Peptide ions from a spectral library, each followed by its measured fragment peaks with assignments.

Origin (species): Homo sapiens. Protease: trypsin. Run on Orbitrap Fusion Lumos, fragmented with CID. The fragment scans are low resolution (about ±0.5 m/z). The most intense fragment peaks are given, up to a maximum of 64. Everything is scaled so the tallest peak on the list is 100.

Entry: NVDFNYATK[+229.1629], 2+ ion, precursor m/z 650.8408
```text
1) mass:214.17; I:11; assignment:b2
2) mass:248.20; I:5
3) mass:329.14; I:12; assignment:b3
4) mass:376.29; I:55; assignment:y1
5) mass:377.25; I:7; assignment:y1 13C
6) mass:448.26; I:5
7) mass:473.44; I:5
8) mass:476.21; I:13; assignment:b4
9) mass:477.28; I:74; assignment:y2
10) mass:478.23; I:7; assignment:y2 13C
11) mass:514.08; I:3
12) mass:530.31; I:6; assignment:y3-H2O
13) mass:535.15; I:4
14) mass:535.90; I:3
15) mass:540.29; I:4
16) mass:544.30; I:7; assignment:y7²⁺
17) mass:547.11; I:5
18) mass:548.31; I:100; assignment:y3
19) mass:550.59; I:4
20) mass:573.15; I:10; assignment:b5-NH3
21) mass:574.19; I:13
22) mass:575.37; I:6
23) mass:576.43; I:4
24) mass:587.44; I:4
25) mass:590.20; I:22; assignment:b5
26) mass:590.99; I:4
27) mass:593.99; I:5
28) mass:611.44; I:4
29) mass:624.53; I:8
30) mass:629.57; I:4
31) mass:633.06; I:9
32) mass:639.12; I:4
33) mass:642.06; I:29; assignment:precursor-H2O²⁺
34) mass:708.52; I:4
35) mass:709.72; I:3
36) mass:711.43; I:40; assignment:y4
37) mass:712.40; I:4; assignment:y4 13C
38) mass:718.44; I:4
39) mass:719.23; I:6
40) mass:735.32; I:5; assignment:b6-H2O
41) mass:736.29; I:26; assignment:b6-NH3
42) mass:737.14; I:7; assignment:b6-NH3 13C
43) mass:753.30; I:43; assignment:b6
44) mass:754.31; I:7; assignment:b6 13C
45) mass:765.37; I:5
46) mass:784.35; I:4
47) mass:789.96; I:7
48) mass:807.28; I:20; assignment:b7-NH3
49) mass:808.30; I:6; assignment:b7-NH3 13C
50) mass:815.57; I:3
51) mass:824.26; I:21; assignment:b7
52) mass:825.41; I:49; assignment:y5
53) mass:826.49; I:7; assignment:y5 13C
54) mass:828.38; I:3
55) mass:889.46; I:4
56) mass:890.31; I:5
57) mass:898.97; I:4
58) mass:907.31; I:4; assignment:b8-H2O
59) mass:908.41; I:12; assignment:b8-NH3
60) mass:925.32; I:15; assignment:b8
61) mass:972.53; I:15; assignment:y6
62) mass:973.54; I:5; assignment:y6 13C
63) mass:1087.57; I:39; assignment:y7
64) mass:1088.54; I:7; assignment:y7 13C
```
Match probability: 0.99